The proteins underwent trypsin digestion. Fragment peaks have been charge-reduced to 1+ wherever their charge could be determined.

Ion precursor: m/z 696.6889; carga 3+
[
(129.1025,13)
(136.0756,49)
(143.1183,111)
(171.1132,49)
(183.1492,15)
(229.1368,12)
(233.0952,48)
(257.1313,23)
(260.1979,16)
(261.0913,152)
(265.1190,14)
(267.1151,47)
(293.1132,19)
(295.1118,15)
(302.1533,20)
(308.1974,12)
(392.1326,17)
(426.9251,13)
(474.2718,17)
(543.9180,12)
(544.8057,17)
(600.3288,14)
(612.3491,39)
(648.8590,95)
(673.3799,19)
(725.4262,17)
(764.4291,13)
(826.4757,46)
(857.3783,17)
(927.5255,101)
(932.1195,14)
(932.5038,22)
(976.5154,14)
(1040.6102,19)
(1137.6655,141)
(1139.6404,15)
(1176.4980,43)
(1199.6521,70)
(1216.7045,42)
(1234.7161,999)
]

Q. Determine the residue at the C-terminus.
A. Lysine, symbol K.

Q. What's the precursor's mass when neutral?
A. Mass (neutral) 2087.045 Da, computed as (m/z − 1.00728) × 3.

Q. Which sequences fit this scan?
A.
1) GIMEMYEPPLTTINTHLK [very strong, 99%]

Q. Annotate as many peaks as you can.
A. 1234.7161 y11; 261.0913 internal ME; 1137.6655 y10; 143.1183 a2; 927.5255 y8; 136.0756 Y immonium; 171.1132 b2; 233.0952 internal ME-CO; 267.1151 internal MY-CO; 826.4757 y7; 1216.7045 y11-H2O; 612.3491 y5; 302.1533 b3; 1040.6102 y9; 673.3799 y12-H2O(2+); 293.1132 internal YE; 392.1326 internal MEM; 725.4262 y6; 260.1979 y2; 295.1118 internal MY; 265.1190 internal YE-CO; 129.1025 y1-H2O; 308.1974 internal PPL